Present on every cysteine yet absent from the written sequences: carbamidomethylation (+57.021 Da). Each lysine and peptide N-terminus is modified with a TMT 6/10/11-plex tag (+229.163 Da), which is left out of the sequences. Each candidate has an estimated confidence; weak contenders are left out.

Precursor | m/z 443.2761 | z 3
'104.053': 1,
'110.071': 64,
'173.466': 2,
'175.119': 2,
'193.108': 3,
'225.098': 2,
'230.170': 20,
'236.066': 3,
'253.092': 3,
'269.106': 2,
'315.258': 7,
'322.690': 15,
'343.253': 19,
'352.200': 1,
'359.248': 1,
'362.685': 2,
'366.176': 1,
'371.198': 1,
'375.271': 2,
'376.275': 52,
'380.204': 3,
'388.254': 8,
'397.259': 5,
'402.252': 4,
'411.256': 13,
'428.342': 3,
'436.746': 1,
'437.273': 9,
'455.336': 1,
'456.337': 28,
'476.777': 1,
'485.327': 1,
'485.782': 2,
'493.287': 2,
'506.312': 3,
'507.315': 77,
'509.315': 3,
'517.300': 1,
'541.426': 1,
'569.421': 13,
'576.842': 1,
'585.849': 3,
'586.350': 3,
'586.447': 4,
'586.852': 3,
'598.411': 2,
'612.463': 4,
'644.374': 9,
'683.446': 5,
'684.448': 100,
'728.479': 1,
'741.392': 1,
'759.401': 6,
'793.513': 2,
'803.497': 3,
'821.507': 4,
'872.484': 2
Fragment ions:
- y1 +K, 376.275
- y2 +M, 507.315
- y3 +H, 644.374
- y3^2+, 322.690
- y4 +D, 759.401
- y4^2+, 380.204
- y5 +L, 872.484
- y5^2+, 436.746
- y6^2+ +I, 493.287
- b1 +I, 343.253
- b2 +I, 456.337
- b3 +L, 569.421
- b4 +D, 684.448
- b5 +H, 821.507
- b5^2+, 411.256
- b6^2+ +M, 476.777
- y1-NH3, 359.248
- y4-H2O, 741.392
- y4-H2O^2+, 371.198
- b5-H2O, 803.497
- b5-H2O^2+, 402.252
- a1, 315.258
- a2, 428.342
- a3, 541.426
- a5, 793.513
- precursor-H2O^3+, 437.273
- DH-CO internal, 225.098
- DH internal, 253.092
- HM internal, 269.106
- LDH internal, 366.176
- Imm-M, 104.053
- Imm-H, 110.071
- cleaved tag, 230.170
Putative IDs:
- IILDHMK | very high
Mods: only the fixed ones
Elemental formula: C55[13C]8H108N12[15N]2O14S
Monoisotopic mass: 1326.8099 Da
Mass error: -2.6 ppm
Intensity explained: 88%
Bond coverage: 6 of 6
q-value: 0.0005
Species: Chaetomium thermophilum

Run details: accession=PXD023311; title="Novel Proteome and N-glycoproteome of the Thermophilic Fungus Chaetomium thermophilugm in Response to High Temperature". Biological source: Thermochaetoides thermophila. The sample: strain: CGMCC 3.17990; material: mycelium; medium: CCM medium; time: 3 days growth; temperature: 30, 50 and 55 °C mixed in one TMT set; fraction: 16. The proteins underwent trypsin digestion. Setup: Q Exactive Plus, HCD.